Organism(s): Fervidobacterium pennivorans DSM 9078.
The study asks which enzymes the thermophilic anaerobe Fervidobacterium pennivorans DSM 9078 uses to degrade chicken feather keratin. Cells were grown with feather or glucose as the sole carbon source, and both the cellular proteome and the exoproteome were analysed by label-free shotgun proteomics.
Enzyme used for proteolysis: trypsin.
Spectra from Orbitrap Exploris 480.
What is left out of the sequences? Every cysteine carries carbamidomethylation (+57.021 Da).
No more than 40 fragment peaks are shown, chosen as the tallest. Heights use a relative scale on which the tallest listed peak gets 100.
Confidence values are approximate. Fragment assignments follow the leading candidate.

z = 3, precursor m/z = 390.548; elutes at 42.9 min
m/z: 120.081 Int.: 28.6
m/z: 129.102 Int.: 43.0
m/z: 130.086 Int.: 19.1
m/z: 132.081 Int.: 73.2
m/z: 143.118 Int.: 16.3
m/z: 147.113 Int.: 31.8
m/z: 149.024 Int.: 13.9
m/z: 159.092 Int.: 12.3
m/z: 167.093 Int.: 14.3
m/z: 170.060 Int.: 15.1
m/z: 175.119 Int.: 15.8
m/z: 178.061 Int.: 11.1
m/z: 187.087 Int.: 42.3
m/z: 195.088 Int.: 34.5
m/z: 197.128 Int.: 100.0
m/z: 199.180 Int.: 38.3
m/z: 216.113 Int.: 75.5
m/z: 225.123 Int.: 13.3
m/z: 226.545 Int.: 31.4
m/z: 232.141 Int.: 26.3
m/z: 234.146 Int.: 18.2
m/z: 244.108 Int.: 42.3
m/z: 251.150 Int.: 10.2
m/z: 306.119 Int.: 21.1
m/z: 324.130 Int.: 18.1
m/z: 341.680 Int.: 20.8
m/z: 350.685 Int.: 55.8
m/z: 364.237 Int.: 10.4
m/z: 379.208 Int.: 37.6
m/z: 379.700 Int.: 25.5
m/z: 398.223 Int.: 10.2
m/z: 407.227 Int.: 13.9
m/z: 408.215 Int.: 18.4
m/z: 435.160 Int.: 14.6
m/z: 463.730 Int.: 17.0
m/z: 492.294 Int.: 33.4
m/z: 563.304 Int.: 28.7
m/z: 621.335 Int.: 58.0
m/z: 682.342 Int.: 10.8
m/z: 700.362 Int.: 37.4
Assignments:
| m/z | ion |
|---|---|
| 129.102 | y1-H2O |
| 130.086 | y1-NH3 |
| 147.113 | y1 |
| 159.092 | W immonium |
| 216.113 | a2 |
| 234.146 | y2 |
| 244.108 | b2 |
| 341.680 | y6-H2O++ |
| 350.685 | y6++ |
| 364.237 | int. IIH |
| 398.223 | y7-H2O++ |
| 407.227 | y7++ |
| 563.304 | y5 |
| 700.362 | y6 |
Putative peptide: GWIIHTEVSK (confidence 0.99)
Modified residues: none; Elemental formula: C54H84N14O15; Calculated mass: 1168.6241 Da; Explained intensity: 36%; Bond coverage: 6 of 9; Protein's organism: Fervidobacterium pennivorans; Order not shown by the fragments: G1-W2, T6-V8